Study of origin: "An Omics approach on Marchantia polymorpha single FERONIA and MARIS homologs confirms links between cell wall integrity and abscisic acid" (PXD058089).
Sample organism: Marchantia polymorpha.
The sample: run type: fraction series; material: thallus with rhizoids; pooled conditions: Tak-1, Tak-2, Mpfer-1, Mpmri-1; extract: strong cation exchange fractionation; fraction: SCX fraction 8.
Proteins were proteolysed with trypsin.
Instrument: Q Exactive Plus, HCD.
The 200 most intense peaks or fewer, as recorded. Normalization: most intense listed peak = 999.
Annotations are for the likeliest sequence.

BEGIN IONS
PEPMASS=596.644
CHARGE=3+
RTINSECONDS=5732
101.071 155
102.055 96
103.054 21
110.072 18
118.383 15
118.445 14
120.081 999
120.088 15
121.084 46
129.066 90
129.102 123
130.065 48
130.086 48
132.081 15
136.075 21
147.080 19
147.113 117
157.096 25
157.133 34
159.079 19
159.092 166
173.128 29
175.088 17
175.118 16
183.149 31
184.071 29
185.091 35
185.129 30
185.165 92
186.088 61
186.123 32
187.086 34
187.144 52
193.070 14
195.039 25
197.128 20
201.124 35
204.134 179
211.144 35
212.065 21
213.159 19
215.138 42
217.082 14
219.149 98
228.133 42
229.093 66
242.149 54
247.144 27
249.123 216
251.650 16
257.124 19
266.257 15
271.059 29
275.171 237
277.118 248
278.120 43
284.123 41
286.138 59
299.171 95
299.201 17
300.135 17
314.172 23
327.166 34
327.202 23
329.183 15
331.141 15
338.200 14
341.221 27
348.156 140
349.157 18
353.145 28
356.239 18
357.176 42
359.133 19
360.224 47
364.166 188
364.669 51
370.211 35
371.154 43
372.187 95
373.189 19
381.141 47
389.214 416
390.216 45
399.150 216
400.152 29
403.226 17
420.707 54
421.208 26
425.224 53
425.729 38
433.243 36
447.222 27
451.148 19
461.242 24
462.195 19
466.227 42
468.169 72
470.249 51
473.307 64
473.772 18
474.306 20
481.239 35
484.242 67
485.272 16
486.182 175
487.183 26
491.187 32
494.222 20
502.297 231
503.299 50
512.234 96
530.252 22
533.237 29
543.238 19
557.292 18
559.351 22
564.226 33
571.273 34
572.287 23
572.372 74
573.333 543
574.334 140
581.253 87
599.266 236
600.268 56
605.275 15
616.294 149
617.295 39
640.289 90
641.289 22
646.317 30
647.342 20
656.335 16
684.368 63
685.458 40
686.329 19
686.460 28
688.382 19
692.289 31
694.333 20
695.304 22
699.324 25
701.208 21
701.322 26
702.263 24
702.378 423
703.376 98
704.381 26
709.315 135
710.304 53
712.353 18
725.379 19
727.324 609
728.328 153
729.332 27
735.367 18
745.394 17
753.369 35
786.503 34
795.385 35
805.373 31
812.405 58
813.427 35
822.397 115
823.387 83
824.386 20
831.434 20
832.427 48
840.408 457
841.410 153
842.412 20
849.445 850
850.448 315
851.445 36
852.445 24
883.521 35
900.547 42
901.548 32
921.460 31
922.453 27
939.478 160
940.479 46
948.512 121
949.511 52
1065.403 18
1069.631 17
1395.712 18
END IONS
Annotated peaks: 120.081 immonium F, 849.445 y8+, 727.324 b7+, 573.333 y6+, 840.408 b8+, 702.378 y7+, 389.214 y4+, 850.448 y8+ M+1, 277.118 int FE, 275.171 y3+, 599.266 b6+, 502.297 y5+, 399.150 int PGED, 249.123 int FE-CO, 204.134 y2+, 486.182 b5+, 939.478 b9+, 101.071 immonium Q, 728.328 b7+ M+1, 841.410 b8+ M+1, 348.156 int FEA, 574.334 y6+ M+1, 709.315 b7-H2O+, 129.102 y1-H2O+, 948.512 y9+, 147.113 y1+, 822.397 b8-H2O+, 219.149 int VF-CO, 703.376 y7+ M+1, 512.234 int PGEDI, 102.055 immonium E, 372.187 y4-NH3+, 299.171 int AIN, 185.165 int LV-CO, 640.289 int PGEDIQ, 129.066 int AG, 581.253 b6-H2O+, 823.387 b8-NH3+, 468.169 b5-H2O+, 684.368 y7-H2O+, 186.088 int NA, 600.268 b6+ M+1, 242.149 int IQ, 710.304 b7-NH3+, 425.224 y8++, 949.511 y9+ M+1, 503.299 y5+ M+1, 832.427 y8-NH3+, 130.086 y1-NH3+, 121.084 immonium F M+1, 940.479 b9+ M+1, 390.216 y4+ M+1, 278.120 int FE M+1, 371.154 b4+, 357.176 int DIQ, 228.133 int IN, 284.123 int PGE, 425.729 y8++ M+1, 851.445 y8+ M+2, 370.211 int AINA, 185.091 b2+, 157.133 int AI-CO, 571.273 a6+, 186.123 y2-H2O+, 921.460 b9-H2O+, 185.129 int AI, 400.152 int PGED M+1, 353.145 b4-H2O+, 729.332 b7+ M+2, 341.221 int QLV, 247.144 int VF, 447.222 int VFEA, 704.381 y7+ M+2, 487.183 b5+ M+1, 157.096 a2+, 461.242 int FEAI, 852.445 y8+ M+3, 314.172 int EAI, 641.289 int PGEDIQ M+1, 831.434 y8-H2O+, 842.412 b8+ M+2, 824.386 b8-NH3+ M+1, 213.159 int LV, 373.189 y4-NH3+ M+1, 349.157 int FEA M+1, 485.272 y5-NH3+, 251.650 y5++
Putative IDs:
- SPGEDIQLVFEAINAGK, probability 99%
Calculated mass: 1786.9101 Da | Intensity explained: 76% | Cleavages seen: 14 of 16 | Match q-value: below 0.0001 | Observed mass: 1786.910 Da | Stretches of unproven order: S1-P2, G3-E4